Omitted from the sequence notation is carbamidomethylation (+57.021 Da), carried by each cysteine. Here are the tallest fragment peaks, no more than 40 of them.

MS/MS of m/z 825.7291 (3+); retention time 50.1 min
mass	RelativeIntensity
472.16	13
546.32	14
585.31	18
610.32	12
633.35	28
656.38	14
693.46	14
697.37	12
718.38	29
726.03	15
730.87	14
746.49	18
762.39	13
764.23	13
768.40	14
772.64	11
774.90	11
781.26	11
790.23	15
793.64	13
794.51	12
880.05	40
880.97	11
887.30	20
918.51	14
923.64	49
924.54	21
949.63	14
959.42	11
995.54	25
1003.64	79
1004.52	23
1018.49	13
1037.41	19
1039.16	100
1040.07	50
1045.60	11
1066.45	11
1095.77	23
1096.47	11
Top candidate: GDIIACSPLLSHHDEEAFPNPR (strong, 90%)
Chemical formula: C107H163N31O35S | Matched intensity: 43% | Bonds covered: 8 of 21
Assigned peaks: y18++ (1039.16), y17++ (1003.64), y16++ or b17++ (923.64), y15++ (880.05), y12++ (718.38), y19++ (1095.77), y19+++ (730.87), y13++ (774.90), b19++ (1045.60), y8 (959.42)

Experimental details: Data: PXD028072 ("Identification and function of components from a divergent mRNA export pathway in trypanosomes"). Origin (species): Trypanosoma cruzi Dm28c. The study looks for protein interactors of the mRNA export factors TcSub2 and TceIF4AIII in Trypanosoma cruzi, to find new parts of the trypanosome mRNA maturation and export machinery. Each bait purification is paired with a wild-type control purification. Sample details: strain: Dm28c; genotype: wild type. Proteins were cut into peptides with trypsin. The data come from LTQ Orbitrap XL ETD. MS2 resolution: low (0.5 m/z tolerance).